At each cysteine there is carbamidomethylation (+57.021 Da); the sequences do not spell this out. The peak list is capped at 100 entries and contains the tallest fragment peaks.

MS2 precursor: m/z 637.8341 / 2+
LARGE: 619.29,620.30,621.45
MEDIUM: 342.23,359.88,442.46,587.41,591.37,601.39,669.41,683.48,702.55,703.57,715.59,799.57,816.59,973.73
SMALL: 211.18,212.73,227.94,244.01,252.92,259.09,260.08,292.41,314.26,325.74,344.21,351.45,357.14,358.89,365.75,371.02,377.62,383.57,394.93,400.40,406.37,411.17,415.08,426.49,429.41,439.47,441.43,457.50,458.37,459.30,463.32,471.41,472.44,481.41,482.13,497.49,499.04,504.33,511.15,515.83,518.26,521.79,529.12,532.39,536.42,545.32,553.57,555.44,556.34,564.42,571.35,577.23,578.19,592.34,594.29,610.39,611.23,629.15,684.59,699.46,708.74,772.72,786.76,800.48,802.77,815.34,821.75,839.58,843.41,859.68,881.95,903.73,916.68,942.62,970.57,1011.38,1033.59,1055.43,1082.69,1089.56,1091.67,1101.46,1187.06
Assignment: VSDGTLDEVLAR
Conf.: 99%
Could also be: nothing close
Modifications: none; Theoretical neutral mass: 1273.6514 Da; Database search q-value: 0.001; Protein: Lipoprotein (SLIV_02010, A0ABM5QUB4); Observed mass: 1273.654 Da
Peak identities: 442.46: b5-H2O, 702.55: y6, 587.41: y5, 703.57: y6 isotope, 973.73: y9, 799.57: b8-H2O, 441.43: y4-NH3, 916.68: y8 or b9, 555.44: b6-H2O, 458.37: y4, 1082.69: b11-H2O, 629.15: parent-H2O++

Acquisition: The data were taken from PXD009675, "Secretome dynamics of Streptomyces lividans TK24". Organism: Streptomyces lividans TK24. The sample: strain: TK24; material: culture supernatant (secretome); medium: minimal medium; time: late-log exponential phase; method: in-solution digestion. The sample was digested using trypsin. The experiment used CID for fragmentation. Expect fragment mass errors of up to 0.5 m/z.